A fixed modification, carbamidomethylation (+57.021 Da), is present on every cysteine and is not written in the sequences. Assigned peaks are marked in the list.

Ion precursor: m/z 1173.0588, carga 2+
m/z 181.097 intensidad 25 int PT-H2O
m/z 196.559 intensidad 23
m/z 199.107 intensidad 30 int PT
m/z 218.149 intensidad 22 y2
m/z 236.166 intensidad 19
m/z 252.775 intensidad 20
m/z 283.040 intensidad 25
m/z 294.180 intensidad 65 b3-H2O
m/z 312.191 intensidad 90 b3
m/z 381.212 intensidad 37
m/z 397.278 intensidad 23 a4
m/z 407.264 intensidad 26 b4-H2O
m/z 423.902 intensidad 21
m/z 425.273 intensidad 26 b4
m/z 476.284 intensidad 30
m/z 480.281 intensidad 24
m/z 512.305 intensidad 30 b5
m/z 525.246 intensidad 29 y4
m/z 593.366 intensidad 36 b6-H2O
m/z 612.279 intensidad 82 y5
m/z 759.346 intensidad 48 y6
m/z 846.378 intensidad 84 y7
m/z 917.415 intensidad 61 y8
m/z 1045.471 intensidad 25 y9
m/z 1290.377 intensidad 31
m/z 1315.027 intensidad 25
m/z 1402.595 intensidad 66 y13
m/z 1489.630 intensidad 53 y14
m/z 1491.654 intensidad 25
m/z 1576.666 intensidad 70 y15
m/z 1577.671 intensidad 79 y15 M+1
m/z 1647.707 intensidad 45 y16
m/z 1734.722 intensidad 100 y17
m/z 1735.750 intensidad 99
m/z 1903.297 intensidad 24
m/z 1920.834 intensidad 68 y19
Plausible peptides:
#1 LPTLSVSASSGGENQASFSCFAK, probability 0.99
Modified residues: only the fixed ones | Molecular formula: C100H157N27O36S | Error: +1.1 ppm | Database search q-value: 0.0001 | Source protein: Ig-like domain-containing protein (A0A671USN8) | Location: 243-265 | Observed mass: 2344.103 Da

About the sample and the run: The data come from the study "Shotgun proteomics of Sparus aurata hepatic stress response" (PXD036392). The sample was sourced from Sparus aurata. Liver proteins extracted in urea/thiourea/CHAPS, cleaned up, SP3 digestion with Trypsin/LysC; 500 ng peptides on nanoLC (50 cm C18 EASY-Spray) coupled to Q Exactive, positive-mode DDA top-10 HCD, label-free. Recorded for this sample: material: liver; trial: net handling; time: 45 days. Peptides were generated by digestion with trypsin. The spectra were recorded on Q Exactive.